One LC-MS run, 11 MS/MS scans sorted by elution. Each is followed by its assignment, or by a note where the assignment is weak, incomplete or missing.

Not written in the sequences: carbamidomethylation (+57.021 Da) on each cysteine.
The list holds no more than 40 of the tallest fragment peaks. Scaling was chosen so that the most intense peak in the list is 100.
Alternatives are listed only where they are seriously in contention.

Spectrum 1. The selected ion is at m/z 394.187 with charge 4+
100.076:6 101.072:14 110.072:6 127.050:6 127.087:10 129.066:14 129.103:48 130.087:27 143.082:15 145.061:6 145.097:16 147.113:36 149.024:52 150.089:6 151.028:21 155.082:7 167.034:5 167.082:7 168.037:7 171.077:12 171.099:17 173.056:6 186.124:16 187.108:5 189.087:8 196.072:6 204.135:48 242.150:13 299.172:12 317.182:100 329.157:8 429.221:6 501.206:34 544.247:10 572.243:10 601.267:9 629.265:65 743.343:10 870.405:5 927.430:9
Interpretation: GDRGDAGP[+15.9949]KGADGSP[+15.9949]GK - 65%; or another sequence or form - 35%
Ions assigned: 101.072: int AG-CO, 129.066: int AG, 129.103: y1-H2O, 130.087: y1-NH3, 143.082: int GP[+15.9949]-CO, 145.061: a2, 147.113: y1, 171.077: int GP[+15.9949], 173.056: b2, 186.124: y2-H2O, 187.108: y2-NH3, 204.135: y2, 242.150: int P[+15.9949]K, 299.172: y3-H2O, 317.182: y3, 329.157: b3, 501.206: b5, 544.247: a6, 572.243: b6, 601.267: a7, 629.265: b7, 870.405: b9, 927.430: b10

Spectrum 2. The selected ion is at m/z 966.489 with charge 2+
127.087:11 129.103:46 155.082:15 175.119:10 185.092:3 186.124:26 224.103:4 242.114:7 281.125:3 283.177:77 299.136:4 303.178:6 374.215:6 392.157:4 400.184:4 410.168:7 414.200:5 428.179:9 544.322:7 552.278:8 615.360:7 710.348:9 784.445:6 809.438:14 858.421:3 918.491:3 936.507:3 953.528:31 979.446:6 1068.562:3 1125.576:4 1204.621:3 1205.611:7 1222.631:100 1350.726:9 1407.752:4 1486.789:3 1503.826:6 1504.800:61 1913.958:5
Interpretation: no confident match

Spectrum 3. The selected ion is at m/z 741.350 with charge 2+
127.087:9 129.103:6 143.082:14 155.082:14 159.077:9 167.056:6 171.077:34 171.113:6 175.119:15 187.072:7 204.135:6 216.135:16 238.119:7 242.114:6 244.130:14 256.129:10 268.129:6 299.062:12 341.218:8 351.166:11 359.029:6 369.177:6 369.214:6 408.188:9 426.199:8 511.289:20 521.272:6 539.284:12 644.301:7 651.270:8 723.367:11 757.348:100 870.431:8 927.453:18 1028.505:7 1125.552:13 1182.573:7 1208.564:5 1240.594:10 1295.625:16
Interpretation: GEP[+15.9949]GPTGLP[+15.9949]GP[+15.9949]P[+15.9949]GER - 75%; or another sequence or form - 25%
Ions assigned: 127.087: int GP-CO, 143.082: int P[+15.9949]G-CO, 155.082: int GP, 159.077: a2, 171.077: int P[+15.9949]G, 171.113: int GL, 175.119: y1, 187.072: b2, 238.119: int GPT-H2O, 256.129: int GPT, 268.129: int P[+15.9949]GP, 369.177: int P[+15.9949]GPT, 369.214: int PTGL, 426.199: int P[+15.9949]GPTG, 539.284: int P[+15.9949]GPTGL, 644.301: y6, 757.348: y7, 870.431: y8, 927.453: y9, 1028.505: y10, 1125.552: y11, 1182.573: y12, 1295.625: y13

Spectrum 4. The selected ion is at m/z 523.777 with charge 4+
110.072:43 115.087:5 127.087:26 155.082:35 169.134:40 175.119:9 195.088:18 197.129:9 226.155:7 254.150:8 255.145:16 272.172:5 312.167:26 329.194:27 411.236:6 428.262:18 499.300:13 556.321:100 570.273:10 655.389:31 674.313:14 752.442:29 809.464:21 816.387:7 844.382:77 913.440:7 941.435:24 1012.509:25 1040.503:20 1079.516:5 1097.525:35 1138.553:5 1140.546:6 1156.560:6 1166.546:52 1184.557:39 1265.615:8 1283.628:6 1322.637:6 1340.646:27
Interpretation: HGHRGEP[+15.9949]GPVGSVGPVGAVGPR - 75%; or another sequence or form - 25%
Ions assigned: 110.072: H immonium, 127.087: int GP-CO, 155.082: int GP, 169.134: int PV-CO, 175.119: y1, 195.088: b2, 197.129: int PV, 254.150: int GPV, 255.145: y2-NH3, 272.172: y2, 312.167: y3-NH3, 329.194: y3, 411.236: y4-NH3, 428.262: y4, 499.300: y5, 556.321: y6, 655.389: y7, 674.313: b6, 752.442: y8, 809.464: y9, 816.387: a8, 844.382: b8, 913.440: a9, 941.435: b9, 1012.509: a10, 1040.503: b10, 1079.516: b11-H2O, 1097.525: b11, 1156.560: a12, 1166.546: b12-H2O, 1184.557: b12, 1265.615: b13-H2O, 1283.628: b13, 1322.637: b14-H2O, 1340.646: b14

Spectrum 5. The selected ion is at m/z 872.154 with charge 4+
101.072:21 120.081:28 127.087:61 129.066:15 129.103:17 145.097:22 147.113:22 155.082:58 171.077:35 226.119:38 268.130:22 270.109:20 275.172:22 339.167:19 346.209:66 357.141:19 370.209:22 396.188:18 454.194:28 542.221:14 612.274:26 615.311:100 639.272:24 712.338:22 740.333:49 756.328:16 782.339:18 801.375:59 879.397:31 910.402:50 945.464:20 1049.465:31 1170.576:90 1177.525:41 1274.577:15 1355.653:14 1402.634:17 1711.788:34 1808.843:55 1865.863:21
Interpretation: unassigned

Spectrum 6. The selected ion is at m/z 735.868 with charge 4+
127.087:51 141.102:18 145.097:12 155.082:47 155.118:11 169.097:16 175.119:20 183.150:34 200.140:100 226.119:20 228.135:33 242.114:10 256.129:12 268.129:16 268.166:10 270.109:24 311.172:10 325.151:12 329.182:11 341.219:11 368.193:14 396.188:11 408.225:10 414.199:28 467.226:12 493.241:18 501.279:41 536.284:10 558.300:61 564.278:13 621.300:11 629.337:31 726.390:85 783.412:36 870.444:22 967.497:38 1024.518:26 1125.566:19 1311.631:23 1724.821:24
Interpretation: no reliable match

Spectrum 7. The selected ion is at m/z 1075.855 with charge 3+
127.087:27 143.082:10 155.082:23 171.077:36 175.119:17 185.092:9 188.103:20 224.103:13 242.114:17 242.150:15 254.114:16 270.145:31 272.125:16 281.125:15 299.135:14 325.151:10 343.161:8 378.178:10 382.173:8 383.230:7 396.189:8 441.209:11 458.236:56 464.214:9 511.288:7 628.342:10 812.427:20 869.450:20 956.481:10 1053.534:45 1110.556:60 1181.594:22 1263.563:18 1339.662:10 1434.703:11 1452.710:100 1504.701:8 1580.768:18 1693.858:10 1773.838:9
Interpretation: GPSGPP[+15.9949]GPDGNKGEP[+15.9949]GVLGAP[+15.9949]GTAGPSGPSGLPGER - 70%; or another sequence or form - 30%
Ions assigned: 127.087: a2, 143.082: int P[+15.9949]G-CO, 155.082: b2, 171.077: int P[+15.9949]G, 175.119: y1, 185.092: int PS, 224.103: b3-H2O, 242.114: b3, 242.150: int LGA, 254.114: int P[+15.9949]GT-H2O, 270.145: int P[+15.9949]GV, 272.125: int P[+15.9949]GT, 281.125: b4-H2O, 299.135: b4, 325.151: int GPP[+15.9949]G, 343.161: int AP[+15.9949]GT, 378.178: b5-H2O, 383.230: int P[+15.9949]GVL, 396.189: b5, 441.209: y4-NH3, 458.236: y4, 511.288: int P[+15.9949]GVLGA, 628.342: y6, 812.427: y8, 869.450: y9, 956.481: y10, 1053.534: y11, 1110.556: y12, 1181.594: y13, 1263.563: b14, 1339.662: y15, 1434.703: y16-H2O, 1452.710: y16, 1580.768: y18, 1693.858: y19, 1773.838: b20

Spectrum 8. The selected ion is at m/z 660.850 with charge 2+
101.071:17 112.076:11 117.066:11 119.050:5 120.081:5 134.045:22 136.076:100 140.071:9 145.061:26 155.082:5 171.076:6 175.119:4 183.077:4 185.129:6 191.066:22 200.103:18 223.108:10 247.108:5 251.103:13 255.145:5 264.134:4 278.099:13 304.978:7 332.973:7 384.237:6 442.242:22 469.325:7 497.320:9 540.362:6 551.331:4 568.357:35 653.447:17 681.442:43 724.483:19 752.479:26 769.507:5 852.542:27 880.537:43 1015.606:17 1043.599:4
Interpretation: RVQIALAQYSGD - 99%
Mods: none
Organism: Equus caballus
Cleavage: one end was not made by the enzyme
Ions assigned: 101.071: Q immonium, 117.066: int SG-CO, 134.045: y1, 136.076: Y immonium, 145.061: int SG, 185.129: int IA, 191.066: y2, 200.103: int AQ, 223.108: int YS-CO, 251.103: int YS, 278.099: y3, 384.237: b3, 469.325: a4, 497.320: b4, 540.362: a5, 551.331: b5-NH3, 568.357: b5, 653.447: a6, 681.442: b6, 724.483: a7, 752.479: b7, 852.542: a8, 880.537: b8, 1015.606: a9, 1043.599: b9

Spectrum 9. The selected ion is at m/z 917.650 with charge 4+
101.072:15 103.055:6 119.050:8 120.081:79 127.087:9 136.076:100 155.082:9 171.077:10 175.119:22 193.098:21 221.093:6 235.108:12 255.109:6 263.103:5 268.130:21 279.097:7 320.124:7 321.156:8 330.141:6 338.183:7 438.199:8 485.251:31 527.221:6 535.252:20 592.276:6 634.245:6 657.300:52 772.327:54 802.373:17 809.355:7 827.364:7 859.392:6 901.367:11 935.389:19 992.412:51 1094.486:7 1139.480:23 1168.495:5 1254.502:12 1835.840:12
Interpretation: GSQGSQGPAGPP[+15.9949]GP[+15.9949]PGP[+15.9949]PGPP[+15.9949]GPSGGGYDFGYDGDFYR - 5%; or GSQGSQGPAGP[+15.9949]PGP[+15.9949]P[+15.9949]GPPGPP[+15.9949]GPSGGGYDFGYDGDFYR - 5%; or GSQGSQGPAGP[+15.9949]PGP[+15.9949]PGPP[+15.9949]GPP[+15.9949]GPSGGGYDFGYDGDFYR - 5%; or GSQGSQGPAGP[+15.9949]PGPP[+15.9949]GP[+15.9949]PGPP[+15.9949]GPSGGGYDFGYDGDFYR - 5%; or another sequence or form - 80%
The fragments leave the site open.
Ions assigned, assuming the first: 101.072: Q immonium, 120.081: F immonium, 127.087: int GP-CO, 136.076: Y immonium, 155.082: int GP, 171.077: int P[+15.9949]G, 175.119: y1, 193.098: int GY-CO, 221.093: int GY, 235.108: int DF-CO, 255.109: b3-H2O, 263.103: int DF, 268.130: int GPP[+15.9949], 279.097: int YD, 320.124: int DFG, 321.156: y2-NH3, 330.141: b4, 338.183: y2, 438.199: int P[+15.9949]GP[+15.9949]PG, 485.251: y3, 527.221: b6-H2O, 535.252: int PP[+15.9949]GP[+15.9949]PG, 657.300: y5, 772.327: y6, 809.355: b10-H2O, 827.364: b10, 935.389: y7, 992.412: y8, 1094.486: b13, 1139.480: y9, 1254.502: y10

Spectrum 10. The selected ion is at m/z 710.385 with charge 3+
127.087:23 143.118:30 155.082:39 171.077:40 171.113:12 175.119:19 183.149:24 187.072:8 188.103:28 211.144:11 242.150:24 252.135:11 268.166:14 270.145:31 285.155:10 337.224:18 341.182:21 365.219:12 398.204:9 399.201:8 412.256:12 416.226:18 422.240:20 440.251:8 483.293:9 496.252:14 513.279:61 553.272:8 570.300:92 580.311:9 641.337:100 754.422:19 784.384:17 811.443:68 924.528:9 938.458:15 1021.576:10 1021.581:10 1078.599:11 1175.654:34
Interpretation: GLP[+15.9949]GVAGSLGEPGPLGIAGPP[+15.9949]GAR - 70%; or another sequence or form - 30%
Ions assigned: 127.087: int PG-CO, 143.118: a2, 155.082: int PG, 171.077: int P[+15.9949]G, 171.113: b2, 175.119: y1, 183.149: int PL-CO, 187.072: int GE, 211.144: int PL, 242.150: int GIA, 252.135: int PGP, 268.166: int GPL, 270.145: int P[+15.9949]GV, 285.155: int GVAG, 341.182: b4, 365.219: int PGPL, 398.204: int P[+15.9949]GVAG, 399.201: y4-NH3, 412.256: a5, 416.226: y4, 422.240: b5-H2O, 440.251: b5, 496.252: y5-NH3, 513.279: y5, 553.272: y6-NH3, 570.300: y6, 641.337: y7, 754.422: y8, 811.443: y9, 924.528: y10, 1021.581: y11, 1078.599: y12, 1175.654: y13

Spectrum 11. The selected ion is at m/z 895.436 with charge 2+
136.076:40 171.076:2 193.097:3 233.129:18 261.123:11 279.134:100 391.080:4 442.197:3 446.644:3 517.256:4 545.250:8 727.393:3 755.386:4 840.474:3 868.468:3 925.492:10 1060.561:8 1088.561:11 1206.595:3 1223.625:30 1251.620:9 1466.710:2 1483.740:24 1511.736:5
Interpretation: RVCEPLLGYYPYPY - 99%
Mods: only the fixed ones
Organism: Equus caballus
Cleavage: one end was not made by the enzyme
Ions assigned: 136.076: Y immonium, 261.123: y2-H2O, 279.134: y2, 442.197: y3, 517.256: a4, 545.250: b4, 727.393: a6, 755.386: b6, 840.474: a7, 868.468: b7, 925.492: b8, 1060.561: a9, 1088.561: b9, 1223.625: a10, 1251.620: b10, 1483.740: a12, 1511.736: b12

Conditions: The sample was sourced from Equus caballus. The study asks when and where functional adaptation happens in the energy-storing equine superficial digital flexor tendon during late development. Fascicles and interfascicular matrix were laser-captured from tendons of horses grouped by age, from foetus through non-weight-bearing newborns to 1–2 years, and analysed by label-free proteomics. The sample: material: superficial digital flexor tendon fascicles; time: 0 days (not weight-bearing). Proteins were cut into peptides with trypsin. Measured on Q Exactive.